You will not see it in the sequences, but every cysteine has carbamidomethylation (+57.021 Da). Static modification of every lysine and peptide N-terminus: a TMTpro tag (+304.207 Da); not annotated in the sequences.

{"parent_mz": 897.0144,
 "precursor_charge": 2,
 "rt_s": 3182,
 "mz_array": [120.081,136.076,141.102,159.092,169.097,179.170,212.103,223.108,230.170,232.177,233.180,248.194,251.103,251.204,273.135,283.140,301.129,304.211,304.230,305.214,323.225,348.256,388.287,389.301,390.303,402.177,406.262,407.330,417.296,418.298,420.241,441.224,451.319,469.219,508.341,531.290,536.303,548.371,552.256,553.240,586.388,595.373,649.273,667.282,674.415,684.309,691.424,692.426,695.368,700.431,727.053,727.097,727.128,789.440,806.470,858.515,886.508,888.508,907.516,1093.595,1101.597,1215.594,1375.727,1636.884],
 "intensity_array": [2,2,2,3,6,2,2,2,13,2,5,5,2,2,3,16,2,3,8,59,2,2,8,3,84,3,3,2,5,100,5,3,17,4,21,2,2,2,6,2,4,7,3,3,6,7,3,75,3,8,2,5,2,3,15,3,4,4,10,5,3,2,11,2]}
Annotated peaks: 451.32 y1; 508.34 y2; 595.37 y3; 692.43 y4; 806.47 y5; 907.52 y6; 1093.60 y7; 1375.73 y10; 418.30 b1; 586.39 b3; 700.43 b4; 886.51 b5; 1101.60 b7; 674.42 y4-H2O; 789.44 y5-NH3; 390.30 a1; 858.52 a5; 888.51 parent-NH3^2+; 141.10 int(PA-CO); 169.10 int(PA); 212.10 int(NP); 273.14 int(NW-CO); 283.14 int(PAN); 301.13 int(NW); 402.18 int(NWT); 469.22 int(PANW); 684.31 int(PANWTN); 159.09 Imm-W; 305.21 whole tag
Sequences that fit: {"IPANWTNPSGK": "very strong, 99%"}
Modifications: only the fixed ones; Theoretical neutral mass: 1792.0129 Da; Explained intensity: 80%; Bonds covered: 9 of 10; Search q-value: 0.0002; From protein: Tripeptidyl-peptidase 2 (Tpp2, Q64560); Position in protein: 99-109

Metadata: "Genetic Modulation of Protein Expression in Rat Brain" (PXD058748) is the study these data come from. Biological source: Rattus norvegicus. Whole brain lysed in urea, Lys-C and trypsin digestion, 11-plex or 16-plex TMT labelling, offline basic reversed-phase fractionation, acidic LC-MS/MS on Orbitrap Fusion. Sample conditions: material: whole brain. Digestion was done with trypsin. How were the spectra acquired? On Orbitrap Fusion, using HCD.